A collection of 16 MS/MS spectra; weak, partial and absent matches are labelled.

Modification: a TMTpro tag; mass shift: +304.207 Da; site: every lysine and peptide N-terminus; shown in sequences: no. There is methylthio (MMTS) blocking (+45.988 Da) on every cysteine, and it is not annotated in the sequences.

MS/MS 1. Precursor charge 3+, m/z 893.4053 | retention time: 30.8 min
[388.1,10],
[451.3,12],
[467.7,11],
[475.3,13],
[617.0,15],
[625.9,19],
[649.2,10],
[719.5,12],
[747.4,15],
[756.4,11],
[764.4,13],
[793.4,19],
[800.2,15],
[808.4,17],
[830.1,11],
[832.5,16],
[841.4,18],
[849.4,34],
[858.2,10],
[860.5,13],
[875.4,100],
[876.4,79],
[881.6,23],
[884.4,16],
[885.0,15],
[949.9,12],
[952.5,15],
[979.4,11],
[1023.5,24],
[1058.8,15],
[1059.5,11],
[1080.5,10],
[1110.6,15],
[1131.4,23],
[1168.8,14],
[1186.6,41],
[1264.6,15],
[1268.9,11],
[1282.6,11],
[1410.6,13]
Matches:
  DSEATGSASSAQDSTSENSSSVGGR (prob. 90%)
Organism: Homo sapiens | Neutral mass: 2677.194 Da
Fragment ions: 388.1: y4, 475.3: y5, 979.4: y10, 1080.5: y11, 1282.6: y13, 1410.6: y14, 808.4: b5, 952.5: b7, 1023.5: b8, 1110.6: b9, 756.4: b13²⁺, 800.2: b14²⁺, 875.4: y9-NH3, 747.4: b13-H2O²⁺, 841.4: b15-H2O²⁺, 885.0: b16-H2O²⁺, 1186.6: b22-H2O²⁺

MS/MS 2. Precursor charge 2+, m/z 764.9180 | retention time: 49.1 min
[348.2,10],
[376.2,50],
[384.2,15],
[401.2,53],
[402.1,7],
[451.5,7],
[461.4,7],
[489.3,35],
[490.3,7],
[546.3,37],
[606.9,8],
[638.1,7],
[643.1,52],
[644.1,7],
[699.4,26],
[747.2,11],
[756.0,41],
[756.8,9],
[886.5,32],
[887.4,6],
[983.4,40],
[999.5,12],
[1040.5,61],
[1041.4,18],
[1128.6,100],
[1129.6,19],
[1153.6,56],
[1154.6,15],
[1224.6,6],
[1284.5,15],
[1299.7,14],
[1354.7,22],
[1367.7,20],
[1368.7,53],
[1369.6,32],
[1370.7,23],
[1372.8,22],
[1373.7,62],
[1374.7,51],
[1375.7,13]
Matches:
  ALGPGGELEPER (prob. 99%)
Organism: Homo sapiens | Neutral mass: 1527.821 Da
Fragment ions: 401.2: y3, 643.1: y5, 983.4: y9, 1040.5: y10, 1153.6: y11, 376.2: b1, 489.3: b2, 546.3: b3, 999.5: b8, 1128.6: b9, 1354.7: b11, 384.2: y3-NH3, 348.2: a1, 461.4: a2, 886.5: y8 or b7, 756.0: precursor-H2O²⁺, 402.1: y3 iso1, 490.3: b2 iso1, 644.1: y5 iso1, 1041.4: y10 iso1, 1129.6: b9 iso1, 1154.6: y11 iso1

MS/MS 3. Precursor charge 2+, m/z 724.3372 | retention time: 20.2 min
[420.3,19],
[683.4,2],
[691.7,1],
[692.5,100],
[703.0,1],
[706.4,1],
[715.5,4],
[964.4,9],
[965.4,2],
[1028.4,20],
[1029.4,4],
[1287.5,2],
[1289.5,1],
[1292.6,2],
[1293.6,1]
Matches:
  DPSSSSSM[+15.9949]SSR (prob. 60%)
Neutral mass: 1446.660 Da
Fragment ions: 1028.4: y10, 420.3: b1, 715.5: precursor-H2O²⁺, 1029.4: y10 iso1

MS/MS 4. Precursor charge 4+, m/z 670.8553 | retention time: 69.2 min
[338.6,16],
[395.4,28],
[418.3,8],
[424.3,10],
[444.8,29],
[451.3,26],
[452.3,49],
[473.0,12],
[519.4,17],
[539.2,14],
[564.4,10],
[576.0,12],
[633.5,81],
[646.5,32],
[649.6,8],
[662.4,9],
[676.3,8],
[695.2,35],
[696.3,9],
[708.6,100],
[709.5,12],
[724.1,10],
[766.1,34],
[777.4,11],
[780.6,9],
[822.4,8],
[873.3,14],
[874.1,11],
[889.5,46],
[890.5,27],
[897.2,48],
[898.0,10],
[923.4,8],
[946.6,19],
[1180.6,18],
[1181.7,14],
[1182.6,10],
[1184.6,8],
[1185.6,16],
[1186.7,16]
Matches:
  AYHLVCLDPELDRAPEGK (prob. 99%)
Organism: Homo sapiens | Neutral mass: 2679.392 Da
Fragment ions: 451.3: y1, 708.6: y10²⁺, 766.1: y11²⁺, 822.4: y12²⁺, 897.2: y13²⁺, 946.6: y14²⁺, 539.2: b2, 676.3: b3, 338.6: b3²⁺, 395.4: b4²⁺, 444.8: b5²⁺, 519.4: b6²⁺, 576.0: b7²⁺, 633.5: b8²⁺

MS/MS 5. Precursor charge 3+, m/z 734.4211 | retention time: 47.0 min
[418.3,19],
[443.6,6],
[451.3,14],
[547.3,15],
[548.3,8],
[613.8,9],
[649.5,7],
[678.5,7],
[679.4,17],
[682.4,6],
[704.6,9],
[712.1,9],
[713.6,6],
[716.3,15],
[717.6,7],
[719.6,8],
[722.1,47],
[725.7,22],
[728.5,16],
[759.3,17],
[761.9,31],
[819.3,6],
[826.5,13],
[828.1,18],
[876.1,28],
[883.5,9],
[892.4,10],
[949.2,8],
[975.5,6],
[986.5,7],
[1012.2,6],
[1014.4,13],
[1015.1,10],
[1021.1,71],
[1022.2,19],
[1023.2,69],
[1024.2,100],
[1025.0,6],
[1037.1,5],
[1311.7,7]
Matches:
  IEPDSEKDEVK (prob. 99%)
Organism: Homo sapiens | Neutral mass: 2200.241 Da
Fragment ions: 451.3: y1, 679.4: y3, 613.8: y5²⁺, 678.5: y6²⁺, 722.1: y7²⁺, 828.1: y9²⁺, 892.4: y10²⁺, 418.3: b1, 547.3: b2, 759.3: b4, 975.5: b6, 704.6: b7²⁺, 761.9: b8²⁺, 826.5: b9²⁺, 876.1: b10²⁺, 883.5: y10-H2O²⁺, 728.5: precursor-H2O³⁺

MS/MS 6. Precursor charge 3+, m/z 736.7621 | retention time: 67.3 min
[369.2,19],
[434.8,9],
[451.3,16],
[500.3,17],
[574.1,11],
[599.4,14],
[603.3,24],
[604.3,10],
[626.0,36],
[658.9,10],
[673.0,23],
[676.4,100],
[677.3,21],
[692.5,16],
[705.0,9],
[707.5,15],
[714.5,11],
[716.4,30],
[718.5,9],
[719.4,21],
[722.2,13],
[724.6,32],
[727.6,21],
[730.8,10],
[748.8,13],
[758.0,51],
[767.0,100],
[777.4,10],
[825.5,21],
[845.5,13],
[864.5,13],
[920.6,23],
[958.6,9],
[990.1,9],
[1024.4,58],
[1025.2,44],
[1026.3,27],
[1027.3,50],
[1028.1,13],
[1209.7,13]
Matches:
  MKMPTFSTPGAK (prob. 99%)
Organism: Homo sapiens | Neutral mass: 2207.264 Da
Fragment ions: 451.3: y1, 676.4: y4, 777.4: y5, 864.5: y6, 1209.7: y9, 434.8: b2²⁺, 500.3: b3²⁺, 599.4: b5²⁺, 673.0: b6²⁺, 716.4: b7²⁺, 767.0: b8²⁺, 707.5: b7-H2O²⁺, 758.0: b8-H2O²⁺, 730.8: precursor-H2O³⁺, 677.3: y4 iso1

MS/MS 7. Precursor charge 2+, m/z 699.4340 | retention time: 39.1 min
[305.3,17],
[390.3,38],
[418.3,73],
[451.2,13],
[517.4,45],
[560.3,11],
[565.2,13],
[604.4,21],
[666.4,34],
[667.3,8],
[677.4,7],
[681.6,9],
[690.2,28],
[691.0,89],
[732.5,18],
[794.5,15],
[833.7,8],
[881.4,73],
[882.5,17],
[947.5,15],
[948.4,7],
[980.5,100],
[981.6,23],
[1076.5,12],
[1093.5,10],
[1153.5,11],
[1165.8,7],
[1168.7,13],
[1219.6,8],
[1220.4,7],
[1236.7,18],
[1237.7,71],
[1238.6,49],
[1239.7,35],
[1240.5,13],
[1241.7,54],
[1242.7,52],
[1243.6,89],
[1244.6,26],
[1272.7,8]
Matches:
  IVSQTNK (prob. 99%)
Organism: Homo sapiens | Neutral mass: 1396.853 Da
Fragment ions: 451.2: y1, 565.2: y2, 666.4: y3, 794.5: y4, 881.4: y5, 980.5: y6, 418.3: b1, 517.4: b2, 604.4: b3, 732.5: b4, 947.5: b6, 390.3: a1, 690.2: precursor-H2O²⁺, 667.3: y3 iso1, 882.5: y5 iso1, 948.4: b6 iso1, 981.6: y6 iso1

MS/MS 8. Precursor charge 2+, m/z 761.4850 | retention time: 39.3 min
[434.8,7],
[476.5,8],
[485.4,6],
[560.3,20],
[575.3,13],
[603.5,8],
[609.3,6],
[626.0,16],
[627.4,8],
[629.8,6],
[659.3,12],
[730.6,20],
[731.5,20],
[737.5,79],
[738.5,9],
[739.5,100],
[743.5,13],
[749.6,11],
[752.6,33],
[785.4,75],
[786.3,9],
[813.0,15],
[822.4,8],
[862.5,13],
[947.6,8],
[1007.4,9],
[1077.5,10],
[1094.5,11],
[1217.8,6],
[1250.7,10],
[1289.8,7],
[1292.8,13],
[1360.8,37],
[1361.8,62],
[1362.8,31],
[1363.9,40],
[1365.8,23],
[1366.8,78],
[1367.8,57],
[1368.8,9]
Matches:
  KPLTTTPR (prob. 85%)
Organism: Homo sapiens | Neutral mass: 1520.955 Da
Fragment ions: 575.3: y5, 785.4: y7, 737.5: b1, 947.6: b3, 1250.7: b6, 626.0: b6²⁺, 752.6: precursor-H2O²⁺, 738.5: b1 iso1, 786.3: y7 iso1

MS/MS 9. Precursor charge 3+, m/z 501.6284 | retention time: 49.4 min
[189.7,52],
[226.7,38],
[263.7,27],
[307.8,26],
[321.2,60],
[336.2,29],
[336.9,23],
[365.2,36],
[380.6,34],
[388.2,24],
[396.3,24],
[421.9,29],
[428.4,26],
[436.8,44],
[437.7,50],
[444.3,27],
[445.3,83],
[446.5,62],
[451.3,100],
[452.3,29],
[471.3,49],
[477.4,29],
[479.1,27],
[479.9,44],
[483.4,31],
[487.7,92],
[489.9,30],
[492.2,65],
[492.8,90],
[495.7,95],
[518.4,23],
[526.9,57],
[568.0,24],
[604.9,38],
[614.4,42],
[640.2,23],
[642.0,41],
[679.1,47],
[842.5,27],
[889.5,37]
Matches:
  VINEEYK (prob. 90%)
Neutral mass: 1501.863 Da
Fragment ions: 451.3: y1, 614.4: y2, 307.8: y2²⁺, 436.8: y4²⁺, 380.6: b4²⁺, 889.5: b5, 445.3: b5²⁺, 526.9: b6²⁺, 495.7: precursor-H2O³⁺, 452.3: y1 iso1

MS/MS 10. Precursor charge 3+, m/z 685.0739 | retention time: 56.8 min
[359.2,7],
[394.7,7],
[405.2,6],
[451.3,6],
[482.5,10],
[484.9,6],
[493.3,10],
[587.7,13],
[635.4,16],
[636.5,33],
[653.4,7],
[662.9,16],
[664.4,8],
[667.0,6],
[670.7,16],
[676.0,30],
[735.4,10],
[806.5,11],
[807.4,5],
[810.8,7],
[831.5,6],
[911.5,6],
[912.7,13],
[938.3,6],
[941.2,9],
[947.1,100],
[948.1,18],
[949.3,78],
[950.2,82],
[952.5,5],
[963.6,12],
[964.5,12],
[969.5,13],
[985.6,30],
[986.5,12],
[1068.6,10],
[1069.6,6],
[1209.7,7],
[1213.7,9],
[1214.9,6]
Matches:
  SNQTAYVPAPLRK (prob. 90%)
Organism: Homo sapiens | Neutral mass: 2052.200 Da
Fragment ions: 451.3: y1, 985.6: y6, 493.3: y6²⁺, 831.5: y12²⁺, 735.4: b4, 806.5: b5, 969.5: b6, 1068.6: b7, 952.5: b6-NH3, 807.4: b5 iso1, 986.5: y6 iso1, 1069.6: b7 iso1

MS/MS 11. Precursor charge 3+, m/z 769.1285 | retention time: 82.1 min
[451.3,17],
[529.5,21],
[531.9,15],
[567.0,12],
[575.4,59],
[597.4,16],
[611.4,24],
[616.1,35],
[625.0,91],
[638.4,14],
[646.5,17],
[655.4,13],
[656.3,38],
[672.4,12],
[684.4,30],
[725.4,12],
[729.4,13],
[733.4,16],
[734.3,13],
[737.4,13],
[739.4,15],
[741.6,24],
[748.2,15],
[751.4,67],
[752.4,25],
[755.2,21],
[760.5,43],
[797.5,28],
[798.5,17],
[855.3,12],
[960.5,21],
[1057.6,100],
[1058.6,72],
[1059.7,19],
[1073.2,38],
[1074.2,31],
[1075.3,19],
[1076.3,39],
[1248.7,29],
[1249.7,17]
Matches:
  RPNPPPVSVPYLSPLVLR (prob. 90%)
Organism: Homo sapiens | Neutral mass: 2304.364 Da
Fragment ions: 597.4: y5, 684.4: y6, 797.5: y7, 960.5: y8, 1057.6: y9, 529.5: y9²⁺, 672.4: b3, 531.9: b7²⁺, 575.4: b8²⁺, 1248.7: b9, 625.0: b9²⁺, 755.2: b11²⁺, 855.3: b13²⁺, 655.4: b3-NH3, 751.4: b4-H2O, 616.1: b9-H2O²⁺, 798.5: y7 iso1, 1058.6: y9 iso1, 1249.7: b9 iso1

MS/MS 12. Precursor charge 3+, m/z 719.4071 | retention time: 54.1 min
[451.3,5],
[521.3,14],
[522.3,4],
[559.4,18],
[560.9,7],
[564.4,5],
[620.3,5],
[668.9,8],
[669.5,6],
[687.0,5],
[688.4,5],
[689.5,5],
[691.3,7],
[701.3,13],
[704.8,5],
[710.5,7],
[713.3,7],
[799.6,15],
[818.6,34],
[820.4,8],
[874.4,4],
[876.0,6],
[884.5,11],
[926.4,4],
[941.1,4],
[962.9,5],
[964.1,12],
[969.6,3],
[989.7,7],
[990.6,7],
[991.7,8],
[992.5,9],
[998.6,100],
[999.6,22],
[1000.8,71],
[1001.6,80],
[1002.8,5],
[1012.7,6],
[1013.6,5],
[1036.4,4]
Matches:
  TDVAESEKEGLLTR (prob. 99%)
Neutral mass: 2155.199 Da
Fragment ions: 559.4: y5, 688.4: y6, 560.9: y7²⁺, 668.9: y9²⁺, 818.6: y12²⁺, 521.3: b2, 620.3: b3, 691.3: b4, 820.4: b5, 1036.4: b7, 799.6: b9²⁺, 884.5: b11²⁺, 941.1: b12²⁺, 991.7: b13²⁺, 522.3: b2 iso1

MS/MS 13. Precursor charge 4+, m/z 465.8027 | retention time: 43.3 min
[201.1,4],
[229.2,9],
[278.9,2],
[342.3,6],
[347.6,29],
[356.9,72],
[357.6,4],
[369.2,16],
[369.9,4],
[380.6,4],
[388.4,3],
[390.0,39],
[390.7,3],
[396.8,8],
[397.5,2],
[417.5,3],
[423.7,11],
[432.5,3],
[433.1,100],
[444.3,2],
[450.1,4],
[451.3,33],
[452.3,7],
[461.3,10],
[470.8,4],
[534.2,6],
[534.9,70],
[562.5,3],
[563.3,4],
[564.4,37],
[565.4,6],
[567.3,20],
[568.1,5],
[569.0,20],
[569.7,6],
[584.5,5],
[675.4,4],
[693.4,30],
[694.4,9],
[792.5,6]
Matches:
  KPPHVELK (prob. 99%)
Organism: Homo sapiens | Neutral mass: 1859.182 Da
Fragment ions: 451.3: y1, 564.4: y2, 693.4: y3, 347.6: y3²⁺, 792.5: y4, 396.8: y4²⁺, 562.5: y7²⁺, 369.2: b1²⁺, 534.9: b4²⁺, 356.9: b4³⁺, 584.5: b5²⁺, 390.0: b5³⁺, 433.1: b6³⁺, 675.4: y3-H2O, 461.3: precursor-H2O⁴⁺, 452.3: y1 iso1, 565.4: y2 iso1, 694.4: y3 iso1

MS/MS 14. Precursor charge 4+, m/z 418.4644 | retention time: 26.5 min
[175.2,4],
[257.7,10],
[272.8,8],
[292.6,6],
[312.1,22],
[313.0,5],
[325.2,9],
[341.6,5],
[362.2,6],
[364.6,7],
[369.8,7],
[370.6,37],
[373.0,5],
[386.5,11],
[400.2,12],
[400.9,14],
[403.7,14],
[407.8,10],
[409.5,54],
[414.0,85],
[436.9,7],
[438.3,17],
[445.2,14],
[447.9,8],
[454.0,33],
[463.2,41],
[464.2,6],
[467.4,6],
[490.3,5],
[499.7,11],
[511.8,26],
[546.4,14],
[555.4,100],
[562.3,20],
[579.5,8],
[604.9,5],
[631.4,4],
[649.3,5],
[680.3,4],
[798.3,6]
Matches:
  GTVSFHSHSDHR (prob. 99%)
Organism: Homo sapiens | Neutral mass: 1669.828 Da
Fragment ions: 175.2: y1, 312.1: y2, 257.7: y4²⁺, 369.8: y6²⁺, 438.3: y7²⁺, 292.6: y7³⁺, 511.8: y8²⁺, 341.6: y8³⁺, 555.4: y9²⁺, 370.6: y9³⁺, 604.9: y10²⁺, 403.7: y10³⁺, 362.2: b1, 463.2: b2, 562.3: b3, 649.3: b4, 325.2: b4²⁺, 467.4: b6²⁺, 579.5: b8²⁺, 680.3: b10²⁺, 454.0: b10³⁺, 499.7: b11³⁺, 546.4: y9-H2O²⁺, 445.2: b2-H2O, 631.4: b4-H2O, 414.0: precursor-H2O⁴⁺, 464.2: b2 iso1

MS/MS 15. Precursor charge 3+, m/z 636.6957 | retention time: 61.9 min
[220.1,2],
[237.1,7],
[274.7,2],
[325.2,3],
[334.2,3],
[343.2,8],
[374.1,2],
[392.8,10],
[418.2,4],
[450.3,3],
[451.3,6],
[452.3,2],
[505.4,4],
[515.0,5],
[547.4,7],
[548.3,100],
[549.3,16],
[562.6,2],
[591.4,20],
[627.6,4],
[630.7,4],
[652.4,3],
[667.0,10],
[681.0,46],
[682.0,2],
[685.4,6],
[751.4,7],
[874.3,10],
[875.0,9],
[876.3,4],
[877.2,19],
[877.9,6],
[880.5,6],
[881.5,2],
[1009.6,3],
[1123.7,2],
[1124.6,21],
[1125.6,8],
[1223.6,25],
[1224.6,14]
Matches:
  ISFVEEDVHPK (prob. 99%)
Organism: Homo sapiens | Neutral mass: 1907.065 Da
Fragment ions: 451.3: y1, 548.3: y2, 274.7: y2²⁺, 685.4: y3, 343.2: y3²⁺, 392.8: y4²⁺, 450.3: y5²⁺, 515.0: y6²⁺, 418.2: b1, 652.4: b3, 751.4: b4, 880.5: b5, 1009.6: b6, 1124.6: b7, 1223.6: b8, 681.0: b9²⁺, 630.7: precursor-H2O³⁺, 452.3: y1 iso1, 549.3: y2 iso1, 1125.6: b7 iso1, 1224.6: b8 iso1

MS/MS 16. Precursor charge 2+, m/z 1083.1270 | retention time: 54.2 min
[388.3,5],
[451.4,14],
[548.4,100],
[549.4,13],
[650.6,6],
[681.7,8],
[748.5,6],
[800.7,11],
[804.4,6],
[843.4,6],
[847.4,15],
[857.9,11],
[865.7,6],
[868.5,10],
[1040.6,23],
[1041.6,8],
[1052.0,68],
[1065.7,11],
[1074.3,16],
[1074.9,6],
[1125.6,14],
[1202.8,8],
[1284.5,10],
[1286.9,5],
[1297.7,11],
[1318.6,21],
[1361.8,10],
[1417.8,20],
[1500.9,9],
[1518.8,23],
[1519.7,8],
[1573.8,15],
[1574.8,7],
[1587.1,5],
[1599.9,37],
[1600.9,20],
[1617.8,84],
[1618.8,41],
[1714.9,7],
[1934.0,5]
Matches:
  MKGDYDVTVPK (prob. 99%)
Organism: Homo sapiens | Neutral mass: 2164.239 Da
Fragment ions: 451.4: y1, 548.4: y2, 748.5: y4, 847.4: y5, 1125.6: y7, 1297.7: y9, 865.7: y10²⁺, 868.5: b2, 1040.6: b4, 1318.6: b6, 1417.8: b7, 1518.8: b8, 1617.8: b9, 1714.9: b10, 857.9: b10²⁺, 1500.9: b8-H2O, 1599.9: b9-H2O, 1074.3: precursor-H2O²⁺, 549.4: y2 iso1, 1041.6: b4 iso1, 1519.7: b8 iso1, 1600.9: b9-H2O iso1, 1618.8: b9 iso1

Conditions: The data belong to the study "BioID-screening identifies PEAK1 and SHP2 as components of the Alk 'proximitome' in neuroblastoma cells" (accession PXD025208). The specimen is from Homo sapiens. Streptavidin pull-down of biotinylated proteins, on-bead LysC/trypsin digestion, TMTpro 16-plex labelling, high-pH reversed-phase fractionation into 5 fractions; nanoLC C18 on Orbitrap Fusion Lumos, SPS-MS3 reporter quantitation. Sample details: strain: neuroblastoma cell line expressing inducible ALK-BirA*; material: cells; extract: streptavidin pull-down of biotinylated proteins. Proteins were cut into peptides with trypsin. The mass spectrometer used was Orbitrap Fusion Lumos, with CID as the fragmentation method. Fragment m/z values are accurate only to about 0.5.